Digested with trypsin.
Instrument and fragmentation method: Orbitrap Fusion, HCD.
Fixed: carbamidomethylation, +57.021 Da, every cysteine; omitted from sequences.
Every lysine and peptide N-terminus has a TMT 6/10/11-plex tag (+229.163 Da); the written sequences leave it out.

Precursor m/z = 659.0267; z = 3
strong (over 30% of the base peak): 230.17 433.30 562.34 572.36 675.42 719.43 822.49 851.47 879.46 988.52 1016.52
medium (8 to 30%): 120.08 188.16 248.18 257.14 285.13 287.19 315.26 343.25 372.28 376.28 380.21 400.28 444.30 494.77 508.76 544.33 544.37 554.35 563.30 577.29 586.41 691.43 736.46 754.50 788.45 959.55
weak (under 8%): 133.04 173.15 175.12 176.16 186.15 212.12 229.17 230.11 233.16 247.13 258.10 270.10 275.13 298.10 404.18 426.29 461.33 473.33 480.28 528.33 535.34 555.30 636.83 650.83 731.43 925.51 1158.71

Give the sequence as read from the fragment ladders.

The precursor m/z of 659.0267 at charge 3+ translates to a neutral mass of 1974.058 Da.

y ladder from the C-terminus, baseline water + proton = 19.018:
y1 376.28: +357.26 = K(+229.16)
y2 433.30: +57.02 = G
y3 562.34: +129.04 = E
y4 675.42: +113.08 = L/I
y5 822.49: +147.07 = F
y6 959.55: +137.06 = H
The whole peptide (MH+) lies 1015.52 above the last y ion, matching an unassigned stretch

b ladder as read from the N-terminus, with a proton (1.007) as the base:
b1 343.25: +342.24 = L/I with the terminal +229.16
b2 444.30: +101.05 = T
b3 572.36: +128.06 = Q
b4 719.43: +147.07 = F
b5 879.46: +160.03 = C(+57.02)
b6 1016.52: +137.06 = H

The peptide that matches is ITQFCHHFLEGK, with a calculated mass of 1974.055 Da. The ladders do not distinguish L from I.

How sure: 0.99
Fragment matches:
230.17: intact tag
572.36: b3
675.42: y4
879.46: b5
822.49: y5
719.43: b4
433.30: y2
562.34: y3
851.47: a5
1016.52: b6
988.52: a6
343.25: b1
376.28: y1
257.14: int HF-CO
444.30: b2
691.43: a4
120.08: imm(F)
285.13: int HF
315.26: a1
959.55: y6
544.37: a3
577.29: b7^2+
554.35: b3-H2O
508.76: b6^2+
544.33: y3-H2O
247.13: int HH-CO
275.13: int HH
480.28: y6^2+
133.04: imm(C(cam))
230.11: int TQ
650.83: b8^2+
298.10: int CH
426.29: b2-H2O
270.10: int CH-CO